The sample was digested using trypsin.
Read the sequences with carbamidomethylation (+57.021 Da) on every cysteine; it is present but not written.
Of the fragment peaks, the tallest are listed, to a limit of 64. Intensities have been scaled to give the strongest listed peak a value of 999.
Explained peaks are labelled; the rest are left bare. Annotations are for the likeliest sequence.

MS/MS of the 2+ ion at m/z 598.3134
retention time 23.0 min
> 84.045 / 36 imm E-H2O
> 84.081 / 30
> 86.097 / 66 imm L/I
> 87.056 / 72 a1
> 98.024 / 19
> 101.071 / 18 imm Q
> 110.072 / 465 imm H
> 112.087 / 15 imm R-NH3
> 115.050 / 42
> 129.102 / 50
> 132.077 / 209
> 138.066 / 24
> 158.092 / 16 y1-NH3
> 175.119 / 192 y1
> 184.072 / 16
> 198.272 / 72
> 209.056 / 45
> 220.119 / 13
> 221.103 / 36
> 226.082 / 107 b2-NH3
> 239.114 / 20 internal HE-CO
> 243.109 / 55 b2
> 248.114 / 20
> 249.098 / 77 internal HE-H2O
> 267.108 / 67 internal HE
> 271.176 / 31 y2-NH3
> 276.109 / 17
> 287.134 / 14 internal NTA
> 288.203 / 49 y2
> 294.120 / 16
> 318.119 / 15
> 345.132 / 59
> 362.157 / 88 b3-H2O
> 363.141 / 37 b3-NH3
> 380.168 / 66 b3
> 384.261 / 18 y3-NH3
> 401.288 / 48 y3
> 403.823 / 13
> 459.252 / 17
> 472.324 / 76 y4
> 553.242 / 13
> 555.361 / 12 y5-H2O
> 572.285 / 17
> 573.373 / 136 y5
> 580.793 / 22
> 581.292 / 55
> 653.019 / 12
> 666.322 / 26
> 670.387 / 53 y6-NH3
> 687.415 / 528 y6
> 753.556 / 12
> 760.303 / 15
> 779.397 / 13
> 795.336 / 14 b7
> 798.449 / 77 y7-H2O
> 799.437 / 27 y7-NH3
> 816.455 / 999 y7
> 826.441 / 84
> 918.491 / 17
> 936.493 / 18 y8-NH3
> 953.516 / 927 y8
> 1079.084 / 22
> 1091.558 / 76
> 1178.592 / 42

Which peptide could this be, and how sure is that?
NQHENTALLR, 99%

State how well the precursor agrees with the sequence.
theoretical_mz=598.3125; error=+1.4 ppm.

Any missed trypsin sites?
Missed sites: 0.

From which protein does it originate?
Large ribosomal subunit protein eL33 (G4LY60), residues 37 to 46.

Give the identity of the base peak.
mz=816.455; ion=y7; description=the last 7 residues (ENTALLR), charge 1+